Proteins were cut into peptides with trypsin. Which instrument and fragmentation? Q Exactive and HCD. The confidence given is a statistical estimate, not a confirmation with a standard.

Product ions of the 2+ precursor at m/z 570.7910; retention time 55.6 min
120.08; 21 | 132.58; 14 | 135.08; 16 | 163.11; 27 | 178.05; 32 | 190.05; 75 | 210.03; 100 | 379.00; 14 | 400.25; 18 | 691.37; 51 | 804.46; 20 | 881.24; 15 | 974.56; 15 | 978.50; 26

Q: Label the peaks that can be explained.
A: 120.08 imm. F | 190.05 b1+ | 400.25 y4+ | 691.37 y6+ | 804.46 y7+

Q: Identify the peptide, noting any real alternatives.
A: [Acetyl]-M[Oxidation]FLYQGPVK
Confidence in the match: 99%

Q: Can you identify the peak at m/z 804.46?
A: The peak at m/z 804.46 belongs to y7+, i.e. the last 7 residues (LYQGPVK), charge 1+.

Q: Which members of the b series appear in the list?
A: b1.

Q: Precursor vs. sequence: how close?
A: Theory gives m/z 570.7915; the error is then -0.9 ppm.

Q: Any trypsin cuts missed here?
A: No missed sites.